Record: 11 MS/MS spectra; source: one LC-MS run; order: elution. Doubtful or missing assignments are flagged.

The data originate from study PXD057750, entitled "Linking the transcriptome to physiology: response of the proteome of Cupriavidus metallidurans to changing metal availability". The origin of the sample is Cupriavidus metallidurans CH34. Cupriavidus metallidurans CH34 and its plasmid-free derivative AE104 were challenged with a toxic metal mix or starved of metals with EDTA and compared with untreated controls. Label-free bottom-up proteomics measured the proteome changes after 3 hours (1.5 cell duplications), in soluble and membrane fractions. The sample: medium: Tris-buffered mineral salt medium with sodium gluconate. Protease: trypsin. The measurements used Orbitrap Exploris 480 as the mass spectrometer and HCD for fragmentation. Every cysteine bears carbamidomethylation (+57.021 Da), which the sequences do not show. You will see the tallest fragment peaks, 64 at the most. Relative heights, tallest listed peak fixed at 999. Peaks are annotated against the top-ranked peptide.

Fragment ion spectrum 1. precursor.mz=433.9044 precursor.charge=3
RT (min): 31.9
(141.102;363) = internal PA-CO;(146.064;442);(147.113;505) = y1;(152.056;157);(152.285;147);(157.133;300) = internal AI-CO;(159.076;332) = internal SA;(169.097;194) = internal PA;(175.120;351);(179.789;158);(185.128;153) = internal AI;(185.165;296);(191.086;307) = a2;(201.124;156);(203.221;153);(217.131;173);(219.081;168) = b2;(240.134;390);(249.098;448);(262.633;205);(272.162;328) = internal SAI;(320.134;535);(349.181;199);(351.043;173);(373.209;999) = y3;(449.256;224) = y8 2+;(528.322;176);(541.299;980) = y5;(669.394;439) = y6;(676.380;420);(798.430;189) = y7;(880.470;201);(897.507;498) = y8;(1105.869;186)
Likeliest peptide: MSAIVEKPAPEK
P(correct): 99%
Precursor mass error: +0.7 ppm
Backbone bonds with an ion: 7 of 11
Order not fixed by the main ion series: M1-S2, A3-I4, P8-A9, P10-E11

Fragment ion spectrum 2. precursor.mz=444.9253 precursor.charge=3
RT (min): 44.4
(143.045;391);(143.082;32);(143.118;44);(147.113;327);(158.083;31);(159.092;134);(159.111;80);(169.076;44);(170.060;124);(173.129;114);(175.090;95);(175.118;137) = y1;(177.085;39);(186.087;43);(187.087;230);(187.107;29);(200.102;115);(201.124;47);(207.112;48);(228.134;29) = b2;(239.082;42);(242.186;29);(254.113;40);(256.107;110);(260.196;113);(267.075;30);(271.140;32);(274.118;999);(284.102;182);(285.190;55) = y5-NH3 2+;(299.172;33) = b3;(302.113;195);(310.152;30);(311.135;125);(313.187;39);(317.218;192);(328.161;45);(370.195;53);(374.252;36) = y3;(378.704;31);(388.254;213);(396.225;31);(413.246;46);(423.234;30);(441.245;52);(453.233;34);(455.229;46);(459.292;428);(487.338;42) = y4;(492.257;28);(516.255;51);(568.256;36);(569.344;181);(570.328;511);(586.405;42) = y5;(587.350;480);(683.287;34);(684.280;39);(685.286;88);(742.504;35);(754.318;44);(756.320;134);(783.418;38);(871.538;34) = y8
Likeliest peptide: VQAYEGVVIAKR
P(correct): 90%
Precursor mass error: -1.5 ppm
Backbone bonds with an ion: 7 of 11
Order not fixed by the main ion series: V1-Q2, E5-V7, A10-K11
Further peaks fit a co-eluting peptide: DWQAAGLK, 2+, precursor 444.73. Ions: y1 147.11, y2 260.20, b2 302.11, y3 317.22, y4 388.25, y5 459.29, y6 587.35

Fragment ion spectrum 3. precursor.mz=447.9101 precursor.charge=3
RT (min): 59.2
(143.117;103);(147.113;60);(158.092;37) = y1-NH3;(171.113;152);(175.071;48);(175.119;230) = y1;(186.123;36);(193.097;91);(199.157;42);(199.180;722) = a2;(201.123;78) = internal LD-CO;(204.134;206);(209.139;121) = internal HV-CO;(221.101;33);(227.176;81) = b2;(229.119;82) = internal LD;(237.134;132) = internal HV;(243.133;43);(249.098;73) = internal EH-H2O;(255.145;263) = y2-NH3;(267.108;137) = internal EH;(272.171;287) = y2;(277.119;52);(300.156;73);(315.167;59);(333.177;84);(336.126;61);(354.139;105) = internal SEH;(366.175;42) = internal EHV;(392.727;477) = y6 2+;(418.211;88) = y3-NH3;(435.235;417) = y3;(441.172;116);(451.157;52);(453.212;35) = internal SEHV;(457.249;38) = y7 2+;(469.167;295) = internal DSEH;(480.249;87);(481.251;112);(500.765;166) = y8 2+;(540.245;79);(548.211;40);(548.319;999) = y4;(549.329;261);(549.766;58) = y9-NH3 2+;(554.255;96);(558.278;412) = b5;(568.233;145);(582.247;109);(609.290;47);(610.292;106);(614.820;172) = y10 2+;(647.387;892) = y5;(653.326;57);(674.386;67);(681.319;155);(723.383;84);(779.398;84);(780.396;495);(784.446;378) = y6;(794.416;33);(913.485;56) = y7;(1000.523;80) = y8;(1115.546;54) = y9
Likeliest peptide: LLDSEHVIYPR
P(correct): 99%
Precursor mass error: -0.3 ppm
Backbone bonds with an ion: 10 of 10
Order not fixed by the main ion series: none
Further peaks fit a co-eluting peptide: IGLEFEGK, 2+, precursor 446.74. Ions: y1 147.11, b2 171.11, y2 204.13, y3 333.18, y4 480.25, y5 609.29, y7 779.40

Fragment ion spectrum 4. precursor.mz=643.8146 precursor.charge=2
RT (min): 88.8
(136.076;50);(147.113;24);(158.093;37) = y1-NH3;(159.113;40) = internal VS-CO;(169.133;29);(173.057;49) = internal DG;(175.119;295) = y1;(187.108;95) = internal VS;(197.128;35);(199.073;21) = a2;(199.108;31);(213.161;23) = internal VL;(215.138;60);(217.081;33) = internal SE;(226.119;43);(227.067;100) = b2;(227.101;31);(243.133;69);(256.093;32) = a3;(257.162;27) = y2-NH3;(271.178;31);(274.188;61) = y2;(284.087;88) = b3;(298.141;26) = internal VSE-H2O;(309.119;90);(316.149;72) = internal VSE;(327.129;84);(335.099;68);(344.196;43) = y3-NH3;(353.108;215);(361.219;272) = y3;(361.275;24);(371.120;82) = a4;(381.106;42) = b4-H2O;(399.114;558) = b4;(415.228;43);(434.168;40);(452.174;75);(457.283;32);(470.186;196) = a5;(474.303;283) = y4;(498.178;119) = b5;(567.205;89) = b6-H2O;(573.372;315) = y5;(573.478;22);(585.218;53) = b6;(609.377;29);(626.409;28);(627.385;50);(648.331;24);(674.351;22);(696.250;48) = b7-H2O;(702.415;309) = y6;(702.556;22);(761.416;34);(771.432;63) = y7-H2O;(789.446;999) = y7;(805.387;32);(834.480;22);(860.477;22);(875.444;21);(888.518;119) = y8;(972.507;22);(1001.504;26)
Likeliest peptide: [Gln->pyro-Glu]-QDGDVSEVLSVR
P(correct): 99%
Precursor mass error: -0.3 ppm
Backbone bonds with an ion: 10 of 11
Order not fixed by the main ion series: Q1-D2

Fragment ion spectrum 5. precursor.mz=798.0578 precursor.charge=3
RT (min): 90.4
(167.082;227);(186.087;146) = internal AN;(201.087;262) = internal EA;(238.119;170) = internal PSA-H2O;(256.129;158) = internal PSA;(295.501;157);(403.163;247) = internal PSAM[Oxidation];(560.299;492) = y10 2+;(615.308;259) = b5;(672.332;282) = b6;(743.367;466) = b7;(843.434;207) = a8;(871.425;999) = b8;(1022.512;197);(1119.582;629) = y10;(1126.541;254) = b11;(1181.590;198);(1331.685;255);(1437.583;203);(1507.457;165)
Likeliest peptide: RLETDGAQPSAM[Oxidation]PPEAFANFVK
P(correct): 90%
Precursor mass error: -0.6 ppm
Backbone bonds with an ion: 6 of 21
Order not fixed by the main ion series: R1-D5, P9-A11, P13-K22

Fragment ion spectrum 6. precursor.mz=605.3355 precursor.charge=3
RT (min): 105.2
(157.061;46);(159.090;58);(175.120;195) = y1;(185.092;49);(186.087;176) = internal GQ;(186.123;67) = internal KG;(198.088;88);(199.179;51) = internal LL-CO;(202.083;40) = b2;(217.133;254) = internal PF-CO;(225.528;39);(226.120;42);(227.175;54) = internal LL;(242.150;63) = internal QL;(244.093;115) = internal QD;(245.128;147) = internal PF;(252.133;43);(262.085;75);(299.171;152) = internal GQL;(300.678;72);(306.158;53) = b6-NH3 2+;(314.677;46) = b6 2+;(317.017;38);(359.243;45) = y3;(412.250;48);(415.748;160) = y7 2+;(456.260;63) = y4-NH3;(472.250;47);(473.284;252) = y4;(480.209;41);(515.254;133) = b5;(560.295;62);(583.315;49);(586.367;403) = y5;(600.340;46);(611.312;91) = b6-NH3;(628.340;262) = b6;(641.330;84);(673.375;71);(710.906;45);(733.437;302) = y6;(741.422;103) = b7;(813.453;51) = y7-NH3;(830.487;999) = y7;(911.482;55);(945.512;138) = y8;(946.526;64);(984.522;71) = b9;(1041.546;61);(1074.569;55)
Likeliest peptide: SNKGQLLQDPFLNALR
P(correct): 99%
Precursor mass error: +0.0 ppm
Backbone bonds with an ion: 11 of 15
Order not fixed by the main ion series: S1-N2, K3-Q5, A14-L15

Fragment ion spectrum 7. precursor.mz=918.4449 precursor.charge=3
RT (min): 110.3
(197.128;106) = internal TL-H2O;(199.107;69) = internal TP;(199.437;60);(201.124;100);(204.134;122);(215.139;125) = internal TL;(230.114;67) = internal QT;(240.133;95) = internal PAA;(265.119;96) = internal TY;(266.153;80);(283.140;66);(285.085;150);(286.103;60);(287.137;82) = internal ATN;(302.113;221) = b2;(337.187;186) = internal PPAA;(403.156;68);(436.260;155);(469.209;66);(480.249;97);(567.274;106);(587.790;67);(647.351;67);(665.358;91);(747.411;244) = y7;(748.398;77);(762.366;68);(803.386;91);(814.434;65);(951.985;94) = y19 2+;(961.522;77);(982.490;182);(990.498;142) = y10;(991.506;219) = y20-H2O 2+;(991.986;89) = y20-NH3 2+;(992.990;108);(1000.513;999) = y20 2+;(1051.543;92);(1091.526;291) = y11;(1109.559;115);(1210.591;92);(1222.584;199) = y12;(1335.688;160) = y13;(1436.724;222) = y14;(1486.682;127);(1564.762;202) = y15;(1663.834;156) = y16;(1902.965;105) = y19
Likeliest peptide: WDSTYTPPAAVQTLMTAGDASATNKR
P(correct): 90%
Precursor mass error: +0.1 ppm
Backbone bonds with an ion: 11 of 25
Order not fixed by the main ion series: W1-D2, S3-T6, P8-A10, A17-D19, A20-R26

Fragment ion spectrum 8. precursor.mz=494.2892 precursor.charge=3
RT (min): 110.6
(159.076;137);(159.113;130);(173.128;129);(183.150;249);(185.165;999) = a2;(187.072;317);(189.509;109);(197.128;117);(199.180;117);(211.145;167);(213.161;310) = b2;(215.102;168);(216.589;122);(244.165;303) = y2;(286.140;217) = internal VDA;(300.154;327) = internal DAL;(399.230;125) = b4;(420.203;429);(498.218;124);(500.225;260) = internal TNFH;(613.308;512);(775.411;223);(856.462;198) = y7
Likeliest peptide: IVDALITNFHLPK
P(correct): 90%
Precursor mass error: +0.6 ppm
Backbone bonds with an ion: 4 of 12
Order not fixed by the main ion series: I1-V2, D3-A4, T7-L11, P12-K13

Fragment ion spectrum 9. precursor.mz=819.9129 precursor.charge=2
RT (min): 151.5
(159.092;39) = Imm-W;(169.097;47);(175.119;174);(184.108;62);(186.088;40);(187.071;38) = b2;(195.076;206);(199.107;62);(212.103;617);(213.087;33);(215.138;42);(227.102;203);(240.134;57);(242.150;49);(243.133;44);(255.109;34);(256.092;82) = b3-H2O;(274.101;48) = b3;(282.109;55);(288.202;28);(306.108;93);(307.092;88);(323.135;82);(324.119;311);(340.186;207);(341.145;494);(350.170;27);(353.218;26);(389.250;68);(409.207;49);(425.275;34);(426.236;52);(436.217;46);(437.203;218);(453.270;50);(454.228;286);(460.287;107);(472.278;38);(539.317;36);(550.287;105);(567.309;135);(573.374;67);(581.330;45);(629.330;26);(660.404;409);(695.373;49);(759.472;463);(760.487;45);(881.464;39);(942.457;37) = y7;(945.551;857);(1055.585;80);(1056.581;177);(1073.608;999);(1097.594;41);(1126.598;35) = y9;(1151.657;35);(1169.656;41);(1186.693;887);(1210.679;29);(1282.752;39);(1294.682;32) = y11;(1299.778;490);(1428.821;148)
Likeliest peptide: ADSAPAALFEVWFSK
P(correct): 55%
Further peaks fit a co-eluting peptide: NPELLQWVSLATLR, 2+, precursor 820.46. Ions: y1 175.12, b2 212.10, y2 288.20, b3 341.15, y3 389.25, b4 454.23, y4 460.29, b5 567.31, y5 573.37, y6 660.40, b6 695.37, y7 759.47, y8 945.55, y9 1073.61, y10 1186.69, y11 1299.78, y12 1428.82

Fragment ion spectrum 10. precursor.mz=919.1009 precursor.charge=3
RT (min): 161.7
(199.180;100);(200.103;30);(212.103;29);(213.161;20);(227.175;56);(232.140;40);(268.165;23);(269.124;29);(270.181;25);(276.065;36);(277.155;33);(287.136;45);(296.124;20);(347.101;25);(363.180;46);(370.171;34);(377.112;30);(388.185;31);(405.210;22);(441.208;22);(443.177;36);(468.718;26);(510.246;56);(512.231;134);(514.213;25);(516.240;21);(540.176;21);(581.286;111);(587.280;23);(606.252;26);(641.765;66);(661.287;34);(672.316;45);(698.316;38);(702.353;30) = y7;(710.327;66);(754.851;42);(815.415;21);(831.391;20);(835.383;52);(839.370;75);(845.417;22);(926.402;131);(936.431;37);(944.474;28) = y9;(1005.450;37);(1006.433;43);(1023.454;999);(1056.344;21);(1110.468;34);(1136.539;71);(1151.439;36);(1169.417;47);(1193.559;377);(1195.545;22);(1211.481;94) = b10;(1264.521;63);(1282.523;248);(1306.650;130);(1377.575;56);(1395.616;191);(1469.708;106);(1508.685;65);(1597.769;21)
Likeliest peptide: DPPFDM[Oxidation]EYVTSTWLLELAEAQGAR
P(correct): 60%
Further peaks fit a co-eluting peptide: LIGDSGEYTCDALIIATGASAQYLGLPSEEAFMGR, 4+, precursor 919.94. Ions: b2 227.18, y2 232.14, y3 363.18, y4 510.25, y5 581.29, b7 672.32, y6 710.33, b8 835.38, y7 839.37, y8 926.40, b9 936.43, y9 1023.45, y10 1136.54, y11 1193.56, b12 1282.52, y12 1306.65, b13 1395.62, y13 1469.71, b14 1508.69, y14 1597.77

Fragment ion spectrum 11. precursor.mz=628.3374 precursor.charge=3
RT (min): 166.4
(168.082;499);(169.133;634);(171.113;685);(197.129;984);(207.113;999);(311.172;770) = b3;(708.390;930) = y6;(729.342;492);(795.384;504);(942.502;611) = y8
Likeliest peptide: NPVFVGDLVSFYADIVK
P(correct): 60%